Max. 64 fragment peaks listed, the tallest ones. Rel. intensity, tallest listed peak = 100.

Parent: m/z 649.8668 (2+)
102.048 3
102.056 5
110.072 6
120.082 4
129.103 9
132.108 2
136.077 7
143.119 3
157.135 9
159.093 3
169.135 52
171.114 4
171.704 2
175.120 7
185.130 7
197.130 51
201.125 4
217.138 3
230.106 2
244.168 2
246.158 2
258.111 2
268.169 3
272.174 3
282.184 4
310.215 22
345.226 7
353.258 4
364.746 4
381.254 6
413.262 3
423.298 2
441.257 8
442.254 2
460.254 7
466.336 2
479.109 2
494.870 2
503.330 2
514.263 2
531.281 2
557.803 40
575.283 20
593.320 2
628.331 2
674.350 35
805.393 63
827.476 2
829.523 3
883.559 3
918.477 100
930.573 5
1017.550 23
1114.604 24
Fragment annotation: y8+ (918.477) | y7+ (805.393) | PV-CO internal (169.135) | PV internal (197.130) | y10++ (557.803) | y6+ (674.350) | y10+ (1114.604) | y9+ (1017.550) | PVL internal (310.215) | y5+ (575.283) | a2+ (157.135) | PVLM internal (441.257) | y4+ (460.254) | y1+ (175.120) | y3+ (345.226) | b2+ (185.130) | b4+ (381.254) | a4+ (353.258) | b3+ (282.184) | VA internal (171.114) | VA-CO internal (143.119) | APV internal (268.169) | y11++ (593.320) | y2+ (246.158)
Match: LAPVLMVDDVAR
P(correct): 0.99
PTMs: none; Formula: C57H99N15O17S; Calculated mass: 1297.7064 Da; Source protein: Bleomycin resistance family protein (C3Y92_00720, A0A4P6HJ76); Precursor neutral mass: 1297.719 Da; Stretches of unproven order: none

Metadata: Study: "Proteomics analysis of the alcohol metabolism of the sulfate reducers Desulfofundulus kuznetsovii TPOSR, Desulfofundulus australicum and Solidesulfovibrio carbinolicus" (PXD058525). The sample: material: cells; genotype: wild type; treatment: electron donor: ethanol; dose: 20 mM; medium: sulfate basal medium with cobalt and vitamin B12; time: mid-exponential phase. Proteolytic enzyme: trypsin. Tandem mass spectra were obtained on Orbitrap Exploris 480 by means of HCD fragmentation.